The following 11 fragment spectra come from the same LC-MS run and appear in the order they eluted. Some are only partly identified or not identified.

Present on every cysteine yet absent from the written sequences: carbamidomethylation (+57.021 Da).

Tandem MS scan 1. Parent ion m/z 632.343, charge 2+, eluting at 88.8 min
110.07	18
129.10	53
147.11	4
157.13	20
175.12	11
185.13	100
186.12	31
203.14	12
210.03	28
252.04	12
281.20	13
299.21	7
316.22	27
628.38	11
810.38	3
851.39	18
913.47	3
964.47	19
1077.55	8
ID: GKLLDISATGCK via the M+1 peak, probability 0.90
Modified residues: only the fixed ones
Elemental formula: C53H95N15O18S
Share of listed intensity explained: 39%
From protein: Flagellar brake protein YcgR (ycgR, Q88EQ6)
Taxon: Pseudomonas putida
Observed mass: 1262.671 Da (M+1 peak)
Identified fragments: 129.10 (y1-H2O), 147.11 (y1), 186.12 (b2), 281.20 (b3-H2O), 299.21 (b3), 851.39 (y8), 964.47 (y9), 1077.55 (y10)

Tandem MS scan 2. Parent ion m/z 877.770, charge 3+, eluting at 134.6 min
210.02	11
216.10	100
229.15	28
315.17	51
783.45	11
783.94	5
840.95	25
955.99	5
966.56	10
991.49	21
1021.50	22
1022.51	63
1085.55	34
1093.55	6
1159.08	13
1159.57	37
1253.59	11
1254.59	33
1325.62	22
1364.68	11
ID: SQVFSTADDN[+0.9840]QSAVTIHVLQGERK, probability 0.65 / SQVFSTADDNQ[+0.9840]SAVTIHVLQGERK, probability 0.20
The fragments leave the site open.
Observed mass: 2630.288 Da
Identified fragments for the leading candidate: 216.10 (b2), 315.17 (b3), 783.45 (y14 2+), 840.95 (y15 2+), 955.99 (y17 2+), 966.56 (y8), 991.49 (y18 2+), 1085.55 (y20 2+), 1159.08 (y21 2+)

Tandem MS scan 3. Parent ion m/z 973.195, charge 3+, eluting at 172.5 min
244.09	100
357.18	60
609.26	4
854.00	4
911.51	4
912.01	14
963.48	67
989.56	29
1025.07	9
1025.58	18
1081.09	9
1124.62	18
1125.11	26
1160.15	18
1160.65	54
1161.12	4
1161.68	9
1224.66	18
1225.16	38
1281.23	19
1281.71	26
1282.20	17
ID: DQIIEAAQAGVN[+0.9840]GYVVKPFTAQVLKEK, probability 0.80
Observed mass: 2916.563 Da
Identified fragments: 244.09 (b2), 357.18 (b3), 854.00 (y15 2+), 911.51 (y16 2+), 989.56 (y18 2+), 1025.07 (y19 2+), 1025.58 (y19 2+ iso1), 1124.62 (y21 2+), 1160.15 (y22 2+), 1160.65 (y10), 1224.66 (y23 2+), 1225.16 (y23 2+ iso1), 1281.23 (y24 2+)

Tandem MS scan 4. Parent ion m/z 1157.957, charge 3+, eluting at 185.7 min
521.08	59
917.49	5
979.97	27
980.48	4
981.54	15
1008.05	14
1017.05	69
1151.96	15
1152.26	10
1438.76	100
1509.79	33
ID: VKLSTNHGDIVLQLDAEKAPLTTENFVQYVK via the M+1 peak, probability 0.60
Observed mass: 3470.849 Da (M+1 peak)
Identified fragments: 917.49 (b17 2+), 981.54 (b18 2+), 1008.05 (b19-H2O 2+), 1017.05 (b19 2+), 1151.96 (precursor-NH3 3+), 1438.76 (y12), 1509.79 (y13)

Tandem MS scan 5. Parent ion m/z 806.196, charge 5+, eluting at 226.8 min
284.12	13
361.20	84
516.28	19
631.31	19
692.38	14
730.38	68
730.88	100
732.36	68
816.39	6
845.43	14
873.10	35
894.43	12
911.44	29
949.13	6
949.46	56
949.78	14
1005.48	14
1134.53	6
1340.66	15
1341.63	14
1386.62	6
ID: GAGLDGDAVQYHAVSYEGFAPHQVPLIVECLTDNINR via the M+1 peak, probability 0.60
Observed mass: 4025.944 Da (M+1 peak)
Identified fragments: 516.28 (y4), 631.31 (y5), 730.38 (y12 2+), 730.88 (y12 2+ iso1), 732.36 (y6), 1005.48 (y8), 1134.53 (y9), 1340.66 (b26 2+)

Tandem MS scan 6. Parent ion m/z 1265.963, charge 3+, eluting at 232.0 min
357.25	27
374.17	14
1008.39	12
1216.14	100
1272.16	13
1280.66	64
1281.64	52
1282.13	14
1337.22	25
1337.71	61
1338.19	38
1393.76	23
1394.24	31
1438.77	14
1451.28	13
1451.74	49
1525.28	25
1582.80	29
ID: MLEEQDFDLIEPVFFTTSNVGGQGPNVGKDTAPLK via the M+2 peak, probability 0.60
Observed mass: 3794.867 Da (M+2 peak)
Identified fragments: 357.25 (y3), 374.17 (b3), 1008.39 (b8), 1216.14 (y24 2+), 1272.16 (y25-NH3 2+), 1280.66 (y25 2+), 1337.22 (y26 2+), 1393.76 (y27 2+), 1438.77 (y15), 1451.28 (y28 2+)

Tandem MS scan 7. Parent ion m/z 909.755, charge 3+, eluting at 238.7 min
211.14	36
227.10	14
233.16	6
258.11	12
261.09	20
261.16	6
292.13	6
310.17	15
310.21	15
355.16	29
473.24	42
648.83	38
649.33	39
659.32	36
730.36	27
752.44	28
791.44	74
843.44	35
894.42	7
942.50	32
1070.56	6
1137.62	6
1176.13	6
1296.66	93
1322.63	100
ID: EMIEEM[+15.9949]ASAYQEPEQVIAWYYK via the M+3 peak, probability 0.85
Modified residues: oxidation on M6
Elemental formula: C123H178N26O40S2
Share of listed intensity explained: 62%
From protein: Trigger factor (tig, Q88KJ1)
Taxon: Pseudomonas putida
Observed mass: 2726.243 Da (M+3 peak)
Identified fragments: 227.10 (int EP), 258.11 (int QE), 261.09 (b2), 292.13 (int YQ), 310.17 (y2), 355.16 (int QEP), 473.24 (y3), 648.83 (y10 2+), 649.33 (y10 2+ iso1), 659.32 (y4), 730.36 (y5), 843.44 (y6), 894.42 (y14 2+), 942.50 (y7), 1070.56 (y8), 1296.66 (y10)

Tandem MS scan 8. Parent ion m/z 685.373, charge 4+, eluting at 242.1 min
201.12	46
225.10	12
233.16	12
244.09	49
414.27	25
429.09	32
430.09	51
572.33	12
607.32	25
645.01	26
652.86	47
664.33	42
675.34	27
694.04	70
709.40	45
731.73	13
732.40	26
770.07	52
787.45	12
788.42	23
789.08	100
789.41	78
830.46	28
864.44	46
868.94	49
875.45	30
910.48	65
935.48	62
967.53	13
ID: SHLGTDEKPLLIIPGMVATVDIMTGK via the M+2 peak, probability 0.60
Observed mass: 2737.463 Da (M+2 peak)
Identified fragments: 225.10 (b2), 652.86 (b12 2+), 664.33 (y6), 709.40 (b13 2+), 864.44 (y8), 935.48 (y9)

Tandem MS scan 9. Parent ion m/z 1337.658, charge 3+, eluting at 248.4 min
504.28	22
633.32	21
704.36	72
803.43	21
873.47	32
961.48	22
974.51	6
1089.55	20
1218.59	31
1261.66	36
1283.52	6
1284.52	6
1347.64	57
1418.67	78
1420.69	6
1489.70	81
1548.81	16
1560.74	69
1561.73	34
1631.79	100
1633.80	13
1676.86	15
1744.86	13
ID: KAGSSLESITSTVSSIQSMNQQIAAAAEQ[+0.9840]QSAVAEEISR via the M+2 peak, probability 0.85
Modified residues: deamidation on Q29
Elemental formula: C164H278N48O66S
Share of listed intensity explained: 92%
From protein: Methyl-accepting chemotaxis protein McpS (mcpS, Q88E10)
Taxon: Pseudomonas putida
Observed mass: 4009.952 Da (M+2 peak)
Identified fragments: 504.28 (y4), 633.32 (y5), 704.36 (y6), 803.43 (y7), 873.47 (b9), 961.48 (y9), 974.51 (b10), 1089.55 (y10), 1218.59 (y11), 1261.66 (b13), 1347.64 (y12), 1418.67 (y13), 1489.70 (y14), 1548.81 (b16), 1560.74 (y15), 1631.79 (y16), 1676.86 (b17), 1744.86 (y17)

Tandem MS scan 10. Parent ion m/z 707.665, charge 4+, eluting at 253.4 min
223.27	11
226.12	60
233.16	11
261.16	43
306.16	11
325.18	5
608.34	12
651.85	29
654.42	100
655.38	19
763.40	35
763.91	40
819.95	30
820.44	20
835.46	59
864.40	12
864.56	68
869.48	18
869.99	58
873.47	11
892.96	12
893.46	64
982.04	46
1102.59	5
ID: KGIELIPLPQVIYFIADHKYVTLR via the M+1 peak, probability 0.90
Modified residues: none
Elemental formula: C136H216N32O33
Share of listed intensity explained: 56%
From protein: Positive alginate biosynthesis regulatory protein (algR, Q88RE6)
Taxon: Pseudomonas putida
Observed mass: 2826.631 Da (M+1 peak)
Identified fragments: 226.12 (int PQ), 233.16 (int FI-CO), 261.16 (int FI), 325.18 (int PQV), 608.34 (y10 2+), 654.42 (b6), 763.40 (y12 2+), 819.95 (y13 2+), 864.56 (b8), 869.48 (y14 2+), 982.04 (y16 2+), 1102.59 (y9)

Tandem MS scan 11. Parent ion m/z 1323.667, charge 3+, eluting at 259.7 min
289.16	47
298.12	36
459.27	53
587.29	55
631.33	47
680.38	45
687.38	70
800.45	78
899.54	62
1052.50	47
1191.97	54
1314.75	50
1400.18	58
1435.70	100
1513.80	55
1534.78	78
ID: GDISLTYFEMGTLAAFWLFYQSQ[+0.9840]LDAVVLEVGLGGR via the M+1 peak, probability 0.55
Observed mass: 3967.979 Da (M+1 peak)
Identified fragments: 289.16 (y3), 459.27 (y5), 587.29 (b6), 687.38 (y7), 800.45 (y8), 899.54 (y9), 1513.80 (y15)

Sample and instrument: Sample origin: Pseudomonas putida KT2440. Conditions of this sample: strain: PaW85 (KT2440 isogenic); material: whole cells; genotype: truA deletion; medium: M9 glucose + casamino acids; time: mid-log phase. Protein cleavage by trypsin. These spectra were measured on LTQ Orbitrap XL.